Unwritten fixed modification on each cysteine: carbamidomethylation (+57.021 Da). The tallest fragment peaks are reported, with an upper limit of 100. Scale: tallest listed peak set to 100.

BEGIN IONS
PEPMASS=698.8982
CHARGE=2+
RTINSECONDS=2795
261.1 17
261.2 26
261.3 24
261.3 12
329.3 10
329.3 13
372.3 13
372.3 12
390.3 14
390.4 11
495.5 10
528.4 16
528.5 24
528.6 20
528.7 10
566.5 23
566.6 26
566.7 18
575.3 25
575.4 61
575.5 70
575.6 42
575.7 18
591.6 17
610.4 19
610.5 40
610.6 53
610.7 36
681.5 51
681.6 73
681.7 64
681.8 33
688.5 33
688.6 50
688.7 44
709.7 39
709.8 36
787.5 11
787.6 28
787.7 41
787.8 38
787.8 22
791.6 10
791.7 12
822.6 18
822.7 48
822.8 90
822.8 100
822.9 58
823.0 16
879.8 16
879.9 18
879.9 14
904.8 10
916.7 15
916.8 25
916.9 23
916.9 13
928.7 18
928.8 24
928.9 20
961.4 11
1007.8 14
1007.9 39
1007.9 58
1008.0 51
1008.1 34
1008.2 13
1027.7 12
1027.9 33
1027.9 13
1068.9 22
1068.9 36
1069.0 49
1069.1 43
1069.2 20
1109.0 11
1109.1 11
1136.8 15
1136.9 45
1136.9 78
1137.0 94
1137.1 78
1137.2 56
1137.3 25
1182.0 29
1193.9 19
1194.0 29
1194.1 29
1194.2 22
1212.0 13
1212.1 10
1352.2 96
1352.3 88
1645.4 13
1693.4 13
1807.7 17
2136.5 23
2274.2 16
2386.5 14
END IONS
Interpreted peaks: none made
Peptide call: unknown

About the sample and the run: The study covers Mycoplasmoides genitalium G37 and Mycoplasma mycoides subsp. capri str. GM12. Stationary-phase cells grown in SP4 with maltose, PBS-washed, osmotically lysed, membranes pelleted at 36,000 x g; Rapigest, reduction/alkylation, trypsin/Lys-C digest, C18 cleanup; nanoLC C18 on Orbitrap Velos Pro, top-18 CID DDA. Sample conditions: strain: JCVI-Syn3A; material: membrane-enriched cell fraction; genotype: synthetic minimal genome; medium: SP4 medium with 3 mg/mL maltose; time: stationary phase; extract: trypsin/Lys-C digest, C18 cleanup. Digested with trypsin. Spectra were acquired on LTQ Orbitrap Velos Pro. Low-resolution MS/MS; allow 0.5 m/z on fragment masses.